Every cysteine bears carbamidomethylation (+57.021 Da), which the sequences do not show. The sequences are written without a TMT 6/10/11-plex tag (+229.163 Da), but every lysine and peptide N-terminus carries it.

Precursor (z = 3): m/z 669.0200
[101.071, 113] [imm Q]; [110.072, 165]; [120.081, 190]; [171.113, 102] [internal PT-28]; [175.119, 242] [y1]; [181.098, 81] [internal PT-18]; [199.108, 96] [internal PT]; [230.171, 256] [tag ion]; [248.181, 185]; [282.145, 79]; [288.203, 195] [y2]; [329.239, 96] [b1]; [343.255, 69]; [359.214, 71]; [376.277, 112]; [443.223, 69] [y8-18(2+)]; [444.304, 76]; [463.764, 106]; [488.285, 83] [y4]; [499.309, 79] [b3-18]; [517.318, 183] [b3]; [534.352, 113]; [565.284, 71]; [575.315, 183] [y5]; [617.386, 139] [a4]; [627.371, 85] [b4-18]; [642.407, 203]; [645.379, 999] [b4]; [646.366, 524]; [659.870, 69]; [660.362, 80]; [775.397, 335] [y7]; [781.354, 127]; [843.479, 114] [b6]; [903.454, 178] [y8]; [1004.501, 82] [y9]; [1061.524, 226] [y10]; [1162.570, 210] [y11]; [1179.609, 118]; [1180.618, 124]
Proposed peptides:
1. VSTQPTTGTQEASAELR (99%)
Mods: only the fixed ones
Molecular formula: C80[13C]4H142N23[15N]O32
Calculated mass: 2004.0327 Da
Mass error: +2.7 ppm
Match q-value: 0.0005
From protein: NADH:ubiquinone oxidoreductase subunit V3 (Ndufv3, G3V644)
Protein positions: 288-304
Taxon: Rattus norvegicus
Order not fixed by the main ion series: S2-T3, P5-T6, E11-A12, A14-E15

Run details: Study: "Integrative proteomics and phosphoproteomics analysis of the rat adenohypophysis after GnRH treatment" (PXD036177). The sample analysed here came from Rattus norvegicus. Experimental condition: material: adenohypophysis; multiplexed conditions: negative control and GnRH (gonadorelin) treated. The proteins were cleaved with trypsin. Instrument used: Q Exactive HF. Fragmentation used: HCD.